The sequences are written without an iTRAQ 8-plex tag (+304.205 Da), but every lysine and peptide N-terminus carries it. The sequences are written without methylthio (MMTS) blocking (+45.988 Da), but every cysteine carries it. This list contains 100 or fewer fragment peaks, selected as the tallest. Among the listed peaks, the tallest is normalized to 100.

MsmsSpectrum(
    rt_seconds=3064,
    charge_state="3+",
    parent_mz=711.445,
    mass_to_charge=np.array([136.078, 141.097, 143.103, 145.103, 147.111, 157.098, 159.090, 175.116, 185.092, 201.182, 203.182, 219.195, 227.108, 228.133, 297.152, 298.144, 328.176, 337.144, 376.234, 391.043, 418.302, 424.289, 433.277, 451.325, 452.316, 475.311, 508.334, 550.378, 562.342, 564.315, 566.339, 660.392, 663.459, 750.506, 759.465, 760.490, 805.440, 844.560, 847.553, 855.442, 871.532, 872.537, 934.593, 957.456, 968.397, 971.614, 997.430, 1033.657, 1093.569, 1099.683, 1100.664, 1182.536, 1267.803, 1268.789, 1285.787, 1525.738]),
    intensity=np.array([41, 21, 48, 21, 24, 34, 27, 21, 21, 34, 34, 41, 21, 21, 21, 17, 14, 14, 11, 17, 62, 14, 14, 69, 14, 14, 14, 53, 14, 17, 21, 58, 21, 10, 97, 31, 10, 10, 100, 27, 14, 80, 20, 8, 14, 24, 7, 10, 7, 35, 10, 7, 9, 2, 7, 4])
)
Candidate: LGQGVLVQVSPSLVK, near certain, 99%
Mods: only the fixed ones
Matched intensity: 54%
Cleavages seen: 13 of 14
Species: Homo sapiens
Residues the ladder does not order: Q3-G4
Matched peaks: 157.098 int. GV; 185.092 int. SP; 228.133 int. VQ; 418.302 b1; 424.289 y5^2; 451.325 y1; 475.311 b2; 508.334 y7-H2O^2; 550.378 y2; 660.392 b4; 663.459 y3; 750.506 y4; 759.465 b5; 844.560 a6; 847.553 y5; 872.537 b6; 934.593 y6; 971.614 b7; 1033.657 y7; 1099.683 b8; 1285.787 b10

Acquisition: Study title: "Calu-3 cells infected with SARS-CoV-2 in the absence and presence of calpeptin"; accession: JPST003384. This sample is of Homo sapiens origin. Conditions of this sample: strain: Calu-3; material: cells. Digestion protease: trypsin. The instrument in this experiment was TripleTOF 5600.